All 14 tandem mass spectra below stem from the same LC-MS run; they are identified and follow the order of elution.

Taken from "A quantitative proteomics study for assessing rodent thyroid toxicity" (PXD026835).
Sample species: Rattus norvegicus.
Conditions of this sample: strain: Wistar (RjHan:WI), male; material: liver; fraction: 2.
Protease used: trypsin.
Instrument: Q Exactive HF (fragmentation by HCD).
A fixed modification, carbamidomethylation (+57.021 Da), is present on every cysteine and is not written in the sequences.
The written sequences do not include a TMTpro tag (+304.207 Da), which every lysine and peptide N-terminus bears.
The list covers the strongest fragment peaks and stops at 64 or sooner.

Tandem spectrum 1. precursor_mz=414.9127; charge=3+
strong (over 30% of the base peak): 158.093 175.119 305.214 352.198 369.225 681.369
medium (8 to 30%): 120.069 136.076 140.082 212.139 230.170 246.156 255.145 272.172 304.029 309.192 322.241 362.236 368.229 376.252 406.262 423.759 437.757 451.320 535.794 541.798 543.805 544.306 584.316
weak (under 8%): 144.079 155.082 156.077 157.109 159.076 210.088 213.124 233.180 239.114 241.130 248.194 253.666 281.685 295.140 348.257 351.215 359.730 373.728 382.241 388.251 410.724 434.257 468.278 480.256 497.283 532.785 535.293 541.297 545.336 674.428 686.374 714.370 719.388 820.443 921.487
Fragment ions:
* 175.119 = y1
* 681.369 = y6
* 369.225 = y3
* 352.198 = y3-NH3
* 158.093 = y1-NH3
* 305.214 = whole tag
* 255.145 = y2-NH3
* 437.757 = b5²⁺
* 406.262 = b1
* 272.172 = y2
* 584.316 = y5
* 545.336 = b2-NH3
* 351.215 = y3-H2O
* 157.109 = y1-H2O
* 373.728 = b4²⁺
* 820.443 = y7-NH3
* 497.283 = y4
* 480.256 = y4-NH3
* 281.685 = b2²⁺
* 410.724 = y7-NH3²⁺
Ranking:
* TRPSQPPR | 99%
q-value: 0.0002 | Observed mass: 1241.716 Da

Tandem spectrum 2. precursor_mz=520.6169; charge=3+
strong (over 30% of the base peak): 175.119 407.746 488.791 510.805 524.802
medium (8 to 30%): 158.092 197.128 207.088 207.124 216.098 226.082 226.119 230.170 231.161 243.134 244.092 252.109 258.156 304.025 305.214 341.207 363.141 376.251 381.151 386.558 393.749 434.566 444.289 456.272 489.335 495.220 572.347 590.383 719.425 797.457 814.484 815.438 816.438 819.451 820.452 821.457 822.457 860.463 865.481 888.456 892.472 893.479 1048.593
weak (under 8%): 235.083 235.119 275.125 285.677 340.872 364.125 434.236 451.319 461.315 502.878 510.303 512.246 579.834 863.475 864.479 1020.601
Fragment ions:
* 524.802 = b6²⁺
* 407.746 = b4²⁺
* 456.272 = b5²⁺
* 572.347 = b2-NH3
* 814.484 = b4
* 305.214 = whole tag
* 231.161 = b1²⁺
* 243.134 = y2-H2O
* 363.141 = internal HNE-H2O
* 495.220 = y4-NH3
* 797.457 = b4-NH3
* 1048.593 = b6
* 381.151 = internal HNE
* 461.315 = b1
* 512.246 = y4
* 1020.601 = a6
Ranking:
* RQPQPHHNEL | 90%
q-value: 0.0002 | Observed mass: 1558.829 Da

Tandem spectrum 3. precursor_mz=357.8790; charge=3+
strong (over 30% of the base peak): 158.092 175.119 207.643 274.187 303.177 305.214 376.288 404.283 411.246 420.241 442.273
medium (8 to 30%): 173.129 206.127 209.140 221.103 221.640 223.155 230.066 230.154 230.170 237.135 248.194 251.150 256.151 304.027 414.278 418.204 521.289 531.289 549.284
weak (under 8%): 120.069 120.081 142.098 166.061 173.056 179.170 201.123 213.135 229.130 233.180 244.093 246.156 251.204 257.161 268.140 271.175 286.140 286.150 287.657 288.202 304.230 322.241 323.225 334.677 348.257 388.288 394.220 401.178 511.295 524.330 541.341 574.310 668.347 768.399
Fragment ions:
* 175.119 = y1
* 404.283 = b1
* 305.214 = whole tag
* 303.177 = y3
* 376.288 = a1
* 158.092 = y1-NH3
* 418.204 = y4
* 531.289 = y5
* 286.150 = y3-NH3
* 541.341 = b2
* 401.178 = y4-NH3
* 334.677 = y6²⁺
* 246.156 = y2
* 229.130 = y2-NH3
* 286.140 = internal LDG
* 668.347 = y6
* 244.093 = internal DGA
* 271.175 = b2²⁺
Ranking:
* VHLDGAR | 99%
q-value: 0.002 | Observed mass: 1070.615 Da

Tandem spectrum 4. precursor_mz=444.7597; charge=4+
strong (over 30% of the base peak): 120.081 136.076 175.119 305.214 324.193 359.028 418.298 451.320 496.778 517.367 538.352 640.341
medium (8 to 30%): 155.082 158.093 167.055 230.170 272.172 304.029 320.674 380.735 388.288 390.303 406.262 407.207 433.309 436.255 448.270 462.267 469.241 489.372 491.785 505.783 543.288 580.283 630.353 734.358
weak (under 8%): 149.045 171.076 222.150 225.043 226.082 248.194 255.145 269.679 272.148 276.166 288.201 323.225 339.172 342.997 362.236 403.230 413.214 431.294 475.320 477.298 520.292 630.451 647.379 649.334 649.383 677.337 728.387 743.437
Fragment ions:
* 324.193 = b3²⁺
* 305.214 = whole tag
* 451.320 = y1
* 538.352 = y2
* 496.778 = b6-H2O²⁺
* 136.076 = Y immonium
* 505.783 = b6²⁺
* 433.309 = y1-H2O
* 462.267 = b5²⁺
* 380.735 = b4²⁺
* 630.353 = b3-NH3
* 269.679 = y2²⁺
* 647.379 = b3
* 649.383 = y3-H2O
* 743.437 = b4-NH3
Ranking:
* RADLYSVESK | 99%
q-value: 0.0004 | Observed mass: 1775.010 Da

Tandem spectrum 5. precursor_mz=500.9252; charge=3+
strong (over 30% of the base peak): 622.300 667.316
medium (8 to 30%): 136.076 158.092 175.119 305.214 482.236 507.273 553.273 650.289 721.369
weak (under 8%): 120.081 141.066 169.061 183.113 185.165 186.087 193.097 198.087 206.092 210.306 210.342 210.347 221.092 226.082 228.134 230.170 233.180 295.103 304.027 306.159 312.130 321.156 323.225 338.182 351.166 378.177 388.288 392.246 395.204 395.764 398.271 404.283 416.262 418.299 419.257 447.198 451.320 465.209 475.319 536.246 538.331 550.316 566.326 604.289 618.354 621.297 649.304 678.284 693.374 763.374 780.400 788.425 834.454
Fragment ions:
* 622.300 = b3
* 667.316 = y6
* 175.119 = y1
* 721.369 = b4
* 136.076 = Y immonium
* 158.092 = y1-NH3
* 553.273 = y5
* 482.236 = y4
* 507.273 = b2
* 650.289 = y6-NH3
* 305.214 = whole tag
* 338.182 = y2
* 395.204 = y3
* 193.097 = internal GY-CO
* 321.156 = y2-NH3
* 693.374 = a4
* 780.400 = y7
* 378.177 = y3-NH3
* 186.087 = internal NA
* 465.209 = y4-NH3
* 228.134 = internal IN
* 392.246 = b1
* 763.374 = y7-NH3
* 649.304 = y6-H2O
* 221.092 = internal GY
* 604.289 = b3-H2O
* 834.454 = b5
* 536.246 = y5-NH3
Ranking:
* SDDVINASGYR | 99%
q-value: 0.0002 | Observed mass: 1499.754 Da

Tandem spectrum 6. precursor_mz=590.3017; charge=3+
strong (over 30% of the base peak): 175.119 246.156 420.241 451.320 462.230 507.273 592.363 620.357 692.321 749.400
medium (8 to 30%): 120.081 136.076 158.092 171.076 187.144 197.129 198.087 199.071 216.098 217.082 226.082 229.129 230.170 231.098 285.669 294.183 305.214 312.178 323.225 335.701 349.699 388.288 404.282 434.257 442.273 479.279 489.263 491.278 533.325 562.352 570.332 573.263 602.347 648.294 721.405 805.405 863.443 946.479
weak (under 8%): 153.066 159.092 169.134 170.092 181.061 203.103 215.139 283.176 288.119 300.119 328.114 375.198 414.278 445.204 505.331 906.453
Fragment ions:
* 692.321 = y6
* 507.273 = b2
* 420.241 = b1
* 620.357 = b3
* 246.156 = y2
* 175.119 = y1
* 749.400 = b4
* 462.230 = y4
* 592.363 = a3
* 305.214 = whole tag
* 805.405 = y7
* 863.443 = b5
* 158.092 = y1-NH3
* 229.129 = y2-NH3
* 198.087 = internal NT-H2O
* 489.263 = b2-H2O
* 479.279 = a2
* 602.347 = b3-H2O
* 231.098 = internal TE
* 217.082 = internal ES
* 721.405 = a4
* 187.144 = internal TL-CO
* 946.479 = b6-H2O
* 573.263 = y5-H2O
* 199.071 = internal ES-H2O
* 216.098 = internal NT
* 197.129 = internal TL-H2O
* 375.198 = y3
* 906.453 = y8
* 215.139 = internal TL
* 203.103 = internal TE-CO
* 288.119 = internal SEA
* 445.204 = y4-NH3
Ranking:
* DSLENTLTESEAR | 99%
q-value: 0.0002 | Observed mass: 1767.883 Da

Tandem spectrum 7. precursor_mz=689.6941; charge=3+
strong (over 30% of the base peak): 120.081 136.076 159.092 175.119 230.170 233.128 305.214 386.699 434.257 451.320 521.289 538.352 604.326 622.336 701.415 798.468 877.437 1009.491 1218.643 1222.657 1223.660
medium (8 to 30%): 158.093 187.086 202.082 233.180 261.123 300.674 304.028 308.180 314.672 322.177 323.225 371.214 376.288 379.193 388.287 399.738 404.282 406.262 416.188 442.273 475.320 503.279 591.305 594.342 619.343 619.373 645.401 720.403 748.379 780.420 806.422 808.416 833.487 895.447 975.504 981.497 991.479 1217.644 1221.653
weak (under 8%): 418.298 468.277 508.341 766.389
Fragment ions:
* 233.128 = internal PY-CO
* 798.468 = y4
* 538.352 = y2
* 622.336 = b3
* 159.092 = W immonium
* 451.320 = y1
* 305.214 = whole tag
* 1009.491 = b6
* 136.076 = Y immonium
* 434.257 = b1
* 604.326 = b3-H2O
* 701.415 = y3
* 877.437 = b5-H2O
* 521.289 = b2
* 895.447 = b5
* 808.416 = b4
* 261.123 = internal PY
* 780.420 = a4
* 594.342 = a3
* 991.479 = b6-H2O
* 202.082 = internal SN
* 981.497 = a6
* 406.262 = a1
* 503.279 = b2-H2O
* 399.738 = y4²⁺
Ranking:
* ESTWSNPYPYSK | 99%
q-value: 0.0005 | Observed mass: 2066.060 Da

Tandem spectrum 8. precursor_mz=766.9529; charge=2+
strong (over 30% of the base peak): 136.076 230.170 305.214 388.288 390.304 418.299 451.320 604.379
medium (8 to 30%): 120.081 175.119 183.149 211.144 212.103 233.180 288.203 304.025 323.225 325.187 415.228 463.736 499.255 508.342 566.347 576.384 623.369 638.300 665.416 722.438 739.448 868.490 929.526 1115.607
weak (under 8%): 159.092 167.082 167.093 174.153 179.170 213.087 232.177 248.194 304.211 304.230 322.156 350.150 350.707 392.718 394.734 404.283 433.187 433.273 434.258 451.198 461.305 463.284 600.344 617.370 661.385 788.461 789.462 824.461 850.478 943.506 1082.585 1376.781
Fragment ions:
* 418.299 = b1
* 305.214 = whole tag
* 451.320 = y1
* 390.304 = a1
* 136.076 = Y immonium
* 604.379 = b2
* 566.347 = y2
* 576.384 = a2
* 665.416 = y3
* 868.490 = b4
* 929.526 = y5
* 739.448 = a3
* 1115.607 = y6
* 159.092 = W immonium
* 1082.585 = b6
* 850.478 = b4-H2O
* 451.198 = internal WYT
* 433.187 = internal WYT-H2O
* 322.156 = internal WY-CO
* 350.150 = internal WY
Ranking:
* LWYTVDK | 99%
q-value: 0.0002 | Observed mass: 1531.891 Da

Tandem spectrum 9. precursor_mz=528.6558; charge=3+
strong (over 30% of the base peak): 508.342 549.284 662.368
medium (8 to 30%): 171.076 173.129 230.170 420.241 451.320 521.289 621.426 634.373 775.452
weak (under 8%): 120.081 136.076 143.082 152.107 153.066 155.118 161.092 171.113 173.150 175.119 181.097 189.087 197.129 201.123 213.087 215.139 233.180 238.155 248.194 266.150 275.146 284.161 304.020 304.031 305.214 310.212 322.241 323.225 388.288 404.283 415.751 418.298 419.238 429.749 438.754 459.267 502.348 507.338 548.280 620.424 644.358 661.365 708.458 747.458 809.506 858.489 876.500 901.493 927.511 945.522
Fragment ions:
* 662.368 = b3
* 508.342 = y2
* 549.284 = b2
* 420.241 = b1
* 634.373 = a3
* 775.452 = b4
* 173.129 = internal SL-CO
* 451.320 = y1
* 521.289 = a2
* 621.426 = y3
* 171.076 = internal TS-H2O
* 305.214 = whole tag
* 708.458 = y4
* 858.489 = b5-H2O
* 197.129 = internal LT-H2O
* 945.522 = b6-H2O
* 161.092 = internal TS-CO
* 747.458 = a4
* 189.087 = internal TS
* 201.123 = internal SL
* 644.358 = b3-H2O
* 215.139 = internal LT
* 876.500 = b5
* 809.506 = y5
* 171.113 = internal LG
Ranking:
* DELLTSLGK | 99%
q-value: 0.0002 | Observed mass: 1582.946 Da

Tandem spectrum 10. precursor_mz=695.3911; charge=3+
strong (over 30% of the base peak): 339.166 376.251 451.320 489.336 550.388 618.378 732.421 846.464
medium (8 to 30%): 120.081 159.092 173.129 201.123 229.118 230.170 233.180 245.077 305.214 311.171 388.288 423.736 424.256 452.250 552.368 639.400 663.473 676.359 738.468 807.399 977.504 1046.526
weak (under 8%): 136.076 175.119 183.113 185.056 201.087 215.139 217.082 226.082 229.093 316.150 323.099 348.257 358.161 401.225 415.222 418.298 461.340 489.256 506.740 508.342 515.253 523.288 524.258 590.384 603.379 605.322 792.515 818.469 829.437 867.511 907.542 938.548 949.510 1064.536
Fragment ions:
* 451.320 = y1
* 550.388 = y2
* 489.336 = b2
* 846.464 = b5
* 376.251 = b1
* 618.378 = b3
* 732.421 = b4
* 305.214 = whole tag
* 245.077 = internal DE
* 201.123 = internal SL
* 663.473 = y3
* 173.129 = internal SL-CO
* 229.118 = internal LD
* 977.504 = b6
* 1046.526 = b7-H2O
* 316.150 = internal SLD
* 229.093 = internal NN
* 818.469 = a5
* 348.257 = a1
* 829.437 = b5-NH3
* 358.161 = internal LDE
* 1064.536 = b7
* 217.082 = internal DE-CO
* 461.340 = a2
* 907.542 = y5
* 183.113 = internal SL-H2O
* 792.515 = y4
* 949.510 = a6
* 590.384 = a3
Ranking:
* ALENNMSLDEIVK | 99%
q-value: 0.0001 | Observed mass: 2083.151 Da

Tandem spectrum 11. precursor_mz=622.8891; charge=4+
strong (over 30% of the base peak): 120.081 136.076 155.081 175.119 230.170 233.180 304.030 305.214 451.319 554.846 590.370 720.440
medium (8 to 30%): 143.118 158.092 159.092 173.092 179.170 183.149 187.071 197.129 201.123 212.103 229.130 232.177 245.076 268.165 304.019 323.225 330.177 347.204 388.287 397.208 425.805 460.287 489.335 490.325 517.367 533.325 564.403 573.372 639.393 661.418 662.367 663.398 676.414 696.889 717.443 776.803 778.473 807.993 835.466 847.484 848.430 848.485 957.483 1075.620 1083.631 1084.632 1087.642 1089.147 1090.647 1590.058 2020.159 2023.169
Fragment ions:
* 720.440 = y6
* 175.119 = y1
* 120.081 = F immonium
* 305.214 = whole tag
* 590.370 = b7³⁺
* 554.846 = b4²⁺
* 835.466 = y7
* 158.092 = y1-NH3
* 347.204 = y3
* 460.287 = y4
* 490.325 = b3²⁺
* 661.418 = internal IKD
* 425.805 = b2²⁺
* 639.393 = b8³⁺
* 573.372 = y5
* 229.130 = y2-NH3
* 330.177 = y3-NH3
Ranking:
* KIEEIKDFLLTAR | 99%
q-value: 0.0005 | Observed mass: 2487.527 Da

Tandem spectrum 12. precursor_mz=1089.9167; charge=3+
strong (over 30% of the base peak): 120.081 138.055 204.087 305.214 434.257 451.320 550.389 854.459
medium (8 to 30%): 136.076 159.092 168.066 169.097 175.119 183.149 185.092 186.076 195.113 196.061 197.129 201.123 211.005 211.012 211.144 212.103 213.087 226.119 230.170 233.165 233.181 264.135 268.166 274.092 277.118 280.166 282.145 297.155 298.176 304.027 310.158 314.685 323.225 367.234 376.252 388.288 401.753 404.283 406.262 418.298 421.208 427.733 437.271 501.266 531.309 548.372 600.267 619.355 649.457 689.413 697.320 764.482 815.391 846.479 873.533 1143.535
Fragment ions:
* 451.320 = y1
* 120.081 = F immonium
* 434.257 = b1
* 305.214 = whole tag
* 550.389 = y2
* 854.459 = b5
* 421.208 = internal PPPE
* 531.309 = b2
* 282.145 = internal PPS
* 697.320 = internal PPPEFE
* 649.457 = y3
* 846.479 = y13²⁺
* 280.166 = internal PSI-H2O
* 764.482 = y4
* 264.135 = internal PPS-H2O
* 298.176 = internal PSI
* 406.262 = a1
* 600.267 = internal PPEFE
Ranking:
* EPPPEFEFIADPPSISAFDLDVVK | 90%
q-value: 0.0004 | Observed mass: 3266.728 Da

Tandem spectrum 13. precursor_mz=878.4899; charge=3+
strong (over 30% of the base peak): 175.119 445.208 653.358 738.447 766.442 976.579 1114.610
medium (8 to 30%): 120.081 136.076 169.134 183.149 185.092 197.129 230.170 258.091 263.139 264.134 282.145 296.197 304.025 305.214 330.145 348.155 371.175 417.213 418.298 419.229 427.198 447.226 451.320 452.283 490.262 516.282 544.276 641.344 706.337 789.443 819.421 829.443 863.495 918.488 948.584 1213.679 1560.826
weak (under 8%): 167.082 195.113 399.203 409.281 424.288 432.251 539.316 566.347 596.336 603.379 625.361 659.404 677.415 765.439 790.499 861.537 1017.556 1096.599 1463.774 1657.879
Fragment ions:
* 766.442 = b5
* 1114.610 = y10
* 653.358 = b4
* 175.119 = y1
* 738.447 = a5
* 976.579 = b7
* 445.208 = internal PPSY
* 136.076 = Y immonium
* 544.276 = internal PPSYV
* 452.283 = b1
* 197.129 = internal VP
* 348.155 = internal PSY
* 282.145 = internal PPS
* 948.584 = a7
* 169.134 = internal VP-CO
* 330.145 = internal PSY-H2O
* 296.197 = internal VPV
* 863.495 = b6
* 120.081 = F immonium
* 305.214 = whole tag
* 447.226 = internal PSYV
* 1560.826 = y14
* 918.488 = y8
* 490.262 = y4
* 185.092 = internal PS
* 706.337 = y6
* 829.443 = y15²⁺
* 264.134 = internal PPS-H2O
* 1213.679 = y11
* 263.139 = internal YV
* 819.421 = y7
* 539.316 = b2
* 596.336 = b3
* 195.113 = internal PP
* 167.082 = internal PS-H2O
* 1657.879 = y15
* 625.361 = a4
* 424.288 = a1
* 1463.774 = y13
* 1017.556 = y9
* 1096.599 = y10-H2O
* 409.281 = internal PVVL
Ranking:
* FSGGLPLPPSYVPVVLSELSDR | 99%
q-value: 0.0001 | Observed mass: 2632.448 Da

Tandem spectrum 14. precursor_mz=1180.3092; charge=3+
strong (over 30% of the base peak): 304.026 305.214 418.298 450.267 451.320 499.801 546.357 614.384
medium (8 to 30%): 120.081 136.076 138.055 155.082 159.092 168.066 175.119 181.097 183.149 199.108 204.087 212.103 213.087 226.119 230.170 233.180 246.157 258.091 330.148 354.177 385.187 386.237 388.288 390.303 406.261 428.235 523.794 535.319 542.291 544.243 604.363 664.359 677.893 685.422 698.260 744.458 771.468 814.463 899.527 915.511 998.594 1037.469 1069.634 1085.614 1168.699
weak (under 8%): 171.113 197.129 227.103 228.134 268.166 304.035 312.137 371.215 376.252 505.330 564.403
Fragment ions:
* 546.357 = b2
* 451.320 = y1
* 418.298 = b1
* 614.384 = y2
* 305.214 = whole tag
* 159.092 = W immonium
* 1168.699 = b8
* 685.422 = y3
* 1069.634 = b7
* 899.527 = b5
* 998.594 = b6
* 915.511 = y5
* 354.177 = internal QPQ
* 544.243 = internal PTMVD
* 226.119 = internal QP
* 199.108 = internal PT
* 181.097 = internal PT-H2O
* 771.468 = b4
* 1085.614 = y7
* 390.303 = a1
* 330.148 = internal PTM
* 136.076 = Y immonium
* 385.187 = internal WPT
* 814.463 = y4
* 171.113 = internal VA
* 312.137 = internal PTM-H2O
* 228.134 = internal QV
Ranking:
* IQPQQVAVWPTMVDINSLEGLTEAYK | 99%
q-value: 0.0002 | Observed mass: 3537.906 Da